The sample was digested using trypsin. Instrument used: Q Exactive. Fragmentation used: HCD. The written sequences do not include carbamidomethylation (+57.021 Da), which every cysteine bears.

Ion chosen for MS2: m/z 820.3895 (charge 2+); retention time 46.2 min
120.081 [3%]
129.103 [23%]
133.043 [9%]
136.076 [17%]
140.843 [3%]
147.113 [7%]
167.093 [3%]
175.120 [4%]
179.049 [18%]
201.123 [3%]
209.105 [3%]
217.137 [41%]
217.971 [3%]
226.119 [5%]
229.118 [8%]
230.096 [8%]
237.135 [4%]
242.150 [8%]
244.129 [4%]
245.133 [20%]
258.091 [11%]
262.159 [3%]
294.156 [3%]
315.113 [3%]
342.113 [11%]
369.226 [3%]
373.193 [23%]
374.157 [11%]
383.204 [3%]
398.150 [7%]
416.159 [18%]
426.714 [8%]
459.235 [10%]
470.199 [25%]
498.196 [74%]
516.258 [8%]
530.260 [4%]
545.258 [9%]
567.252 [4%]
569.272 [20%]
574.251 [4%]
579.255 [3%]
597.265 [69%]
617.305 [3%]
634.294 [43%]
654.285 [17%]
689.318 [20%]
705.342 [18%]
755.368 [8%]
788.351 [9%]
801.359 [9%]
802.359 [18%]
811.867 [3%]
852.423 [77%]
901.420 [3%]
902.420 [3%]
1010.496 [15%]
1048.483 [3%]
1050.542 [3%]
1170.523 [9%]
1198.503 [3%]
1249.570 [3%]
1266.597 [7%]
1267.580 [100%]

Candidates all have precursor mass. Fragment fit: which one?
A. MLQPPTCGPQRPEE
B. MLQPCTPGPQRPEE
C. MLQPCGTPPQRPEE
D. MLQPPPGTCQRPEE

C (MLQPCGTPPQRPEE). Matched b and y ions by option: 9 for A, 10 for B, 12 for C and 8 for D.

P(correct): 0.99
Matched peaks: 1267.580 y_11+; 852.423 y_7+; 634.294 y_11++; 217.137 a_2+; 373.193 b_3+; 245.133 b_2+; 689.318 y_12-H2O++; 416.159 internal PCGT; 1010.496 y_9+; 374.157 y_3+; 258.091 internal PC; 133.043 immonium C(cam); 788.351 b_7+; 1170.523 y_10+; 755.368 y_6+; 426.714 y_7++; 230.096 internal PC-CO; 242.150 internal LQ; 226.119 internal QP; 530.260 y_4+; 315.113 internal PCG; 383.204 internal RPE; 811.867 p-NH3++